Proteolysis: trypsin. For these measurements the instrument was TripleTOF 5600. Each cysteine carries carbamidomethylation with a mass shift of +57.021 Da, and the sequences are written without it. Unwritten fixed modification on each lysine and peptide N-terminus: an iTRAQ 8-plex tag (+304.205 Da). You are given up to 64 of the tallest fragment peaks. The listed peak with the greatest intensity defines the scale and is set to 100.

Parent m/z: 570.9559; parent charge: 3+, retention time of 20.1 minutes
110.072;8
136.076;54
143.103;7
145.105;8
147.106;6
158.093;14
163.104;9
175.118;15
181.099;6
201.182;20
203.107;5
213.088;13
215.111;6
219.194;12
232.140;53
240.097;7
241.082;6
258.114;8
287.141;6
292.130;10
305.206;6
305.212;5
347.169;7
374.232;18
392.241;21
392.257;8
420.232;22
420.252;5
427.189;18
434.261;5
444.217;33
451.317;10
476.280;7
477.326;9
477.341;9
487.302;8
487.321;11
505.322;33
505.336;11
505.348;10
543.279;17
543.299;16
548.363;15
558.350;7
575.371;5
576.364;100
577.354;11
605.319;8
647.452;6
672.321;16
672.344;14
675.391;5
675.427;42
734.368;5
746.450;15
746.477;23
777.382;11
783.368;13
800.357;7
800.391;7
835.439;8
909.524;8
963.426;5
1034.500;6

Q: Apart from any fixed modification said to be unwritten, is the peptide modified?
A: No modifications to list.

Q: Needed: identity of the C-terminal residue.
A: Arginine (R)

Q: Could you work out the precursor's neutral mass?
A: Taking the proton mass 1.00728 off the m/z and then multiplying by 3 gives 1709.846 Da.

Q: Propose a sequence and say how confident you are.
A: DIEDVTEETVTR (0.99)

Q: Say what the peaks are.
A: 505.322 = a2, 420.232 = b1, 392.241 = a1, 175.118 = y1, 158.093 = y1-NH3, 777.382 = b4, 605.319 = y5, 835.439 = y7, 476.280 = y4, 305.212 = cleaved tag, 734.368 = y6
Likely interfering peptide: SLAVAYQEVPDGR/3 at m/z 570.30, with 232.140 = y2, 347.169 = y3, 444.217 = y4, 543.279 = y5, 576.364 = b3, 672.321 = y6, 675.427 = b4, 746.477 = b5, 800.391 = y7, 909.524 = b6